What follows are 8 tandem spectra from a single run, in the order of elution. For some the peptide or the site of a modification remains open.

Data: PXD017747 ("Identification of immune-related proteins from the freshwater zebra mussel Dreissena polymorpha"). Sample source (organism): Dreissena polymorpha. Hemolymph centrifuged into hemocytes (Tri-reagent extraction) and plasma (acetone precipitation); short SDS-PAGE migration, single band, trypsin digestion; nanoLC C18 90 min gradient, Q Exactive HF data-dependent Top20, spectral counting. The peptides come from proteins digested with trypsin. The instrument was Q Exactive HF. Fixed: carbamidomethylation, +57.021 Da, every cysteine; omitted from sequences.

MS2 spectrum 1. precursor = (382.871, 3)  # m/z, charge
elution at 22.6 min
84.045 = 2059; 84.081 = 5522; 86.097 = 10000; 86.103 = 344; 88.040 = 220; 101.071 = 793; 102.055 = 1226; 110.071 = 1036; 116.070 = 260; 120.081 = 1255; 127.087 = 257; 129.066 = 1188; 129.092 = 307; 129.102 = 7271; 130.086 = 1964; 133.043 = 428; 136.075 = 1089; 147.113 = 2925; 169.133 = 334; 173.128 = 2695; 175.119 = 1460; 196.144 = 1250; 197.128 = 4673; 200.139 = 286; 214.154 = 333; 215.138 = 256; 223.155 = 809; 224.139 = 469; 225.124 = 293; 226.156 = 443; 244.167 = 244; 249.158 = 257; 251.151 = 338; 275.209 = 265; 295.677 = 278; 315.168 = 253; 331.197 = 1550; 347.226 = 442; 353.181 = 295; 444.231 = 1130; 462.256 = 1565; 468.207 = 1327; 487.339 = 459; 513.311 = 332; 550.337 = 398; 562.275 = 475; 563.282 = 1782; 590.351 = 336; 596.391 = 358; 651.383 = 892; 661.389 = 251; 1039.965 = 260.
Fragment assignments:
* 147.113 = y1 +K
* 347.226 = y3 +SL
* 462.256 = y4 +D
* 590.351 = y5 +K
* 295.677 = y5^2
* 661.389 = y6 +A
* 331.197 = y6^2
* 129.102 = y1-H2O
* 130.086 = y1-NH3
* 444.231 = y8-H2O^2
* 224.139 = b2-H2O
* 225.124 = b2-NH3
* 353.181 = b3-H2O
* 468.207 = b4-H2O
* 101.071 = a1
* 214.154 = a2
* 315.168 = int DAK
* 84.045 = imm. E-H2O
* 84.081 = imm. K-NH3
* 86.097 = imm. L/I
* 88.040 = imm. D
* 102.055 = imm. E
First choice: QIEDAKDSLK (0.95)

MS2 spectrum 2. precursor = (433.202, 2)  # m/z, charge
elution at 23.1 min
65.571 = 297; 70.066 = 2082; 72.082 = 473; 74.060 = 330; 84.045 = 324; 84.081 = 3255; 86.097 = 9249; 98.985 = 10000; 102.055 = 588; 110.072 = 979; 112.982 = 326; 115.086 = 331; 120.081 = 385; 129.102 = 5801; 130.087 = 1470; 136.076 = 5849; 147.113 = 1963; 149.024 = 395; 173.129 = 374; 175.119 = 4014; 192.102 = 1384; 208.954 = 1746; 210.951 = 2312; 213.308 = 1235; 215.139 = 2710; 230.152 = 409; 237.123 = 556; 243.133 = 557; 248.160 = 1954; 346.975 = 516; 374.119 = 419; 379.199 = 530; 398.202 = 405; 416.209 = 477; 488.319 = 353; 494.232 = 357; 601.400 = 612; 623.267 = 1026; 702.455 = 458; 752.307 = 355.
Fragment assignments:
* 147.113 = y1 +K
* 248.160 = y2 +T
* 379.199 = y3 +M
* 494.232 = y4 +D
* 623.267 = y5 +E
* 752.307 = y6 +E
* 243.133 = b2 +LE
* 129.102 = y1-H2O
* 130.087 = y1-NH3
* 230.152 = y2-H2O
* 215.139 = a2
* 374.119 = int EED
* 74.060 = imm. T
* 84.045 = imm. E-H2O
* 84.081 = imm. K-NH3
* 86.097 = imm. L/I
* 102.055 = imm. E
First choice: LEEDMTK (0.95)

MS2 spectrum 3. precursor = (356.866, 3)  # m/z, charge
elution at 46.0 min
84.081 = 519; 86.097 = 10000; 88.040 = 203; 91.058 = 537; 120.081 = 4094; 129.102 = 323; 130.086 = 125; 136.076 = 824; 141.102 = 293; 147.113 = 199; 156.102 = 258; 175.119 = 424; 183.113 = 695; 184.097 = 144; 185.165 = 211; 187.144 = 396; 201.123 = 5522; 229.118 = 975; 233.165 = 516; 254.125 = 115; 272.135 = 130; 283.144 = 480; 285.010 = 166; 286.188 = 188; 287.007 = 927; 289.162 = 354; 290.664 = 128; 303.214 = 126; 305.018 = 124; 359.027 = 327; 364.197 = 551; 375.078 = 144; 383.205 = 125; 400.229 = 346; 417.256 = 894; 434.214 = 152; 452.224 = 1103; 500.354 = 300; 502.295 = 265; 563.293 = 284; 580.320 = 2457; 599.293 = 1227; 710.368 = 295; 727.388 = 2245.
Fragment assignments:
* 147.113 = y1 +K
* 303.214 = y2 +R
* 417.256 = y3 +N
* 580.320 = y4 +Y
* 290.664 = y4^2
* 727.388 = y5 +F
* 364.197 = y5^2
* 229.118 = b2 +ID
* 129.102 = y1-H2O
* 130.086 = y1-NH3
* 286.188 = y2-NH3
* 400.229 = y3-NH3
* 563.293 = y4-NH3
* 710.368 = y5-NH3
* 201.123 = a2
* 434.214 = int YNR
* 84.081 = imm. K-NH3
* 86.097 = imm. L/I
* 88.040 = imm. D
* 120.081 = imm. F
* 136.076 = imm. Y
First choice: IDLFYNRK (0.98)

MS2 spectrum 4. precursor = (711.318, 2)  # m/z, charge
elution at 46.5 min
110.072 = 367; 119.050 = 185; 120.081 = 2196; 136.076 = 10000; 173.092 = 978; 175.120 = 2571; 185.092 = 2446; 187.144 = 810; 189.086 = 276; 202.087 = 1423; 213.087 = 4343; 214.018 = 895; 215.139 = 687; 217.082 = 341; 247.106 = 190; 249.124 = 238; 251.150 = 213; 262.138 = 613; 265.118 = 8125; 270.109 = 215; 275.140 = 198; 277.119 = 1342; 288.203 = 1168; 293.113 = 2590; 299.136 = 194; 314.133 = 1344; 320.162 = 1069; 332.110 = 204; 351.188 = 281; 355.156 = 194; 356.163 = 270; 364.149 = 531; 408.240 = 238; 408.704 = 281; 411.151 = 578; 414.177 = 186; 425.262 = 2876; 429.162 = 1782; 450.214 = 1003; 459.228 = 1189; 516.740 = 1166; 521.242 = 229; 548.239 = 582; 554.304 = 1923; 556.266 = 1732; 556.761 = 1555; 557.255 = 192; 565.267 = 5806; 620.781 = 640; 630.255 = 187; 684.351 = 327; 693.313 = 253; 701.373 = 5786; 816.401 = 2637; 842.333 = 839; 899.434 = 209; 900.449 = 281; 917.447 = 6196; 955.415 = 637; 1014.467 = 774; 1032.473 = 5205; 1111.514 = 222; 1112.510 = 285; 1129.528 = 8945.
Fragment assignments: none
First choice: unassigned

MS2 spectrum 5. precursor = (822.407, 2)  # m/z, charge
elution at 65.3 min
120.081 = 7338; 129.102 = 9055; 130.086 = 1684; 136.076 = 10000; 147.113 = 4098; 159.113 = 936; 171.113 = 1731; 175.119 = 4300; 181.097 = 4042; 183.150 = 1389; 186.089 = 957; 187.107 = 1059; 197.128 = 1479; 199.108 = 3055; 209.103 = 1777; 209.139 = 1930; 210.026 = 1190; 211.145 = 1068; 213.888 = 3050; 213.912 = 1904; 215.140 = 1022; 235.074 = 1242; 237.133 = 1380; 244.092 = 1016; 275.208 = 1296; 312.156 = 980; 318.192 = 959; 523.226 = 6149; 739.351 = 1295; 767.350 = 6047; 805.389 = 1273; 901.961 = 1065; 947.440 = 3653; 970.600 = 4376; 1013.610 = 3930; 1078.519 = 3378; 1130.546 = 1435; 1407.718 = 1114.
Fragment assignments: none
First choice: unknown

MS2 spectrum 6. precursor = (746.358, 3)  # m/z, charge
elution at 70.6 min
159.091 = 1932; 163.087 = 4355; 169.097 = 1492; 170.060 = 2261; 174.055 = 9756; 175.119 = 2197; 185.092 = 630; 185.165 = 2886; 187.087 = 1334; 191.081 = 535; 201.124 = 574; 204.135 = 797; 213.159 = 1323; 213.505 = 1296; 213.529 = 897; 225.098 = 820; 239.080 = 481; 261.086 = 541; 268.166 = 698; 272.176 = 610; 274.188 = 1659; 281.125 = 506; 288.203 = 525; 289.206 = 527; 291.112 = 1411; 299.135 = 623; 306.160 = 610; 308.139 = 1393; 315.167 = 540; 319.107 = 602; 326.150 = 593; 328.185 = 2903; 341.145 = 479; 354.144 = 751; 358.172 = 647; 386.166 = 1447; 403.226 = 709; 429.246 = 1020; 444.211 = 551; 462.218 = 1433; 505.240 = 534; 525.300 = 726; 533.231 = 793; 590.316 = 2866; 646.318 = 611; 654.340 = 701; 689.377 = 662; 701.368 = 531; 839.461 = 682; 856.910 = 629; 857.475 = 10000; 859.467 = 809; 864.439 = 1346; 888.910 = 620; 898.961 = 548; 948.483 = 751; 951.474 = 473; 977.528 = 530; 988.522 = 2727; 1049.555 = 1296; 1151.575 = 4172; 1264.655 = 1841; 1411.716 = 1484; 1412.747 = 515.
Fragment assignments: none
First choice: not identified

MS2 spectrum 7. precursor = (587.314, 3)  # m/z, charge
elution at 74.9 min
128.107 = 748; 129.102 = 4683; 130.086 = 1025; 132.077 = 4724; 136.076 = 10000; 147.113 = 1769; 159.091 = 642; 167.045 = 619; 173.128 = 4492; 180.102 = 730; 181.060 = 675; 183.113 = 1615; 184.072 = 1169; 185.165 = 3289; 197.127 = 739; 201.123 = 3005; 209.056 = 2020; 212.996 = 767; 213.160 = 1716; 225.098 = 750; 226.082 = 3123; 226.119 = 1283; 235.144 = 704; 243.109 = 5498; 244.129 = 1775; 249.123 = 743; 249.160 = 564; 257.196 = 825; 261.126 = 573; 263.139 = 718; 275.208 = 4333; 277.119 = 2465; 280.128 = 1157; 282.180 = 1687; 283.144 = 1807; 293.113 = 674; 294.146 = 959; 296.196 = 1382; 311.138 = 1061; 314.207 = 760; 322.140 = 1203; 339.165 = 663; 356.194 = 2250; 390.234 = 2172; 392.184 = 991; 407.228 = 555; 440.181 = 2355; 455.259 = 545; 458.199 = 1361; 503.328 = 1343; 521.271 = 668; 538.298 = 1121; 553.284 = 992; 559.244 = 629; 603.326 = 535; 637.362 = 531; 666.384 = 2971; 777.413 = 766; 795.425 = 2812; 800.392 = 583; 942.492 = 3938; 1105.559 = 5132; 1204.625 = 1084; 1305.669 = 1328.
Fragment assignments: none
First choice: unknown

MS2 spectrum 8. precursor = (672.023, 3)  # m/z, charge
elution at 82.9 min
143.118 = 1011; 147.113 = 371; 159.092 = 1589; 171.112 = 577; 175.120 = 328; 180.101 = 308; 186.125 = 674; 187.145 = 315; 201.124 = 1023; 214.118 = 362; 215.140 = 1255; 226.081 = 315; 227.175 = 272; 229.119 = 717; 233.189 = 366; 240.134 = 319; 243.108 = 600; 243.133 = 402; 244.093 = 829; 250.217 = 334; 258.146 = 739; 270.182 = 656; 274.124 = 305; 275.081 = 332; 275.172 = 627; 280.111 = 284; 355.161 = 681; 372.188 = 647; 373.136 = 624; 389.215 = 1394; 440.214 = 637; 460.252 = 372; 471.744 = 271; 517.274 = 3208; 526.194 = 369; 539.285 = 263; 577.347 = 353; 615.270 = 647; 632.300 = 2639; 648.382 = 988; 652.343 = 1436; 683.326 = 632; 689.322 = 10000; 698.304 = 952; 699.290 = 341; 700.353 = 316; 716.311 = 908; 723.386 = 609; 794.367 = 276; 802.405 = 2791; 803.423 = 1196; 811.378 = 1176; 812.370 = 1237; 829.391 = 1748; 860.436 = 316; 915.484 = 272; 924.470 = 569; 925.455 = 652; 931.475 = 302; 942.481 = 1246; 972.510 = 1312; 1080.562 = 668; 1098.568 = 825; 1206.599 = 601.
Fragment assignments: none
First choice: unassigned